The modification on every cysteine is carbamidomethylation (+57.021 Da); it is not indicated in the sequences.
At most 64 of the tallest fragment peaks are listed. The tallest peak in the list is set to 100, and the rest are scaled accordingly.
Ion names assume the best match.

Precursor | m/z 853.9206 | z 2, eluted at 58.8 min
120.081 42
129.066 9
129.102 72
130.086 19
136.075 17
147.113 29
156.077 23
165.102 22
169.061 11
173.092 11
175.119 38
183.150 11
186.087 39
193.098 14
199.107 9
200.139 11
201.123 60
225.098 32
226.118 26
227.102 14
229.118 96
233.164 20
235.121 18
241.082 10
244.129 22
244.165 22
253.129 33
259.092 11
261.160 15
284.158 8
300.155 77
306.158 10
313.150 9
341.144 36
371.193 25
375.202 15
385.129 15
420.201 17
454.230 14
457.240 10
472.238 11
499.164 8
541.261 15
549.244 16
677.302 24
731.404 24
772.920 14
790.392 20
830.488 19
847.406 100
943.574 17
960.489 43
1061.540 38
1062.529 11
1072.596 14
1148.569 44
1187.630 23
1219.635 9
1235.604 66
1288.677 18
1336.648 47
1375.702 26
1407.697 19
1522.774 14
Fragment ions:
175.119 → y1 +R
306.158 → y2 +M
420.201 → y3 +N
549.244 → y4 +E
677.302 → y5 +Q
790.392 → y6 +L
847.406 → y7 +G
960.489 → y8 +L
1061.540 → y9 +T
1148.569 → y10 +S
1235.604 → y11 +S
1336.648 → y12 +T
1407.697 → y13 +A
229.118 → b2 +DL
300.155 → b3 +A
371.193 → b4 +A
472.238 → b5 +T
454.230 → b5-H2O
541.261 → b6-H2O
201.123 → a2
173.092 → internal-AT
226.118 → internal-AAT-H2O
244.129 → internal-AAT
Match: DLAATSSTLGLQENMR
Estimated probability: 0.99
PTMs: none | Matched intensity: 51% | Species: Homo sapiens | Observed mass: 1705.827 Da

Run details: Derived from Homo sapiens. The sample: clinical group: rheumatoid arthritis; material: CD56+ NK cells; method: LC-MS/MS Q Exactive. Protein cleavage by trypsin. Tandem mass spectra were obtained by HCD.